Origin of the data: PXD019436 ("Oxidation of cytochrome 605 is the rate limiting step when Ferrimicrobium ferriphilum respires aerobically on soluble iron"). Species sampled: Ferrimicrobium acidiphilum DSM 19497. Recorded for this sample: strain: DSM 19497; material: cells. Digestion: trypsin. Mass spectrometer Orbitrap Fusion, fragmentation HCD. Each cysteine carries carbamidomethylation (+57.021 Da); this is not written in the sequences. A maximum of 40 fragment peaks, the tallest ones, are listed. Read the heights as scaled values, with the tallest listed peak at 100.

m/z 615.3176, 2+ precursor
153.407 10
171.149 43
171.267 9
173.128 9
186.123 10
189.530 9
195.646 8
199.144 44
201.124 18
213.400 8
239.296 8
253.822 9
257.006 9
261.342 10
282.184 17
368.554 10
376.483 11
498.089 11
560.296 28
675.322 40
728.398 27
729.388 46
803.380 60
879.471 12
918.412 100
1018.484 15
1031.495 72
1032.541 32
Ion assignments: y5 (560.296), y6 (675.322), y8 (803.380), y9 (918.412), y10 (1031.495), b2 (199.144), a2 (171.149)
Candidates:
  VVIDGAN(deam)GAAWR | 0.90
Mods: deamidation on N7
Calculated monoisotopic mass: 1228.6200 Da
Matched intensity: 57%
Backbone bonds with an ion: 5 of 11
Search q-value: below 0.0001
Source protein: Phosphoglucosamine mutase (glmM, A0A0D8FWV7)
Location: 168-179
Organism: Ferrimicrobium acidiphilum
Precursor neutral mass: 1228.621 Da
Residues the ladder does not order: G5-A6, G8-R12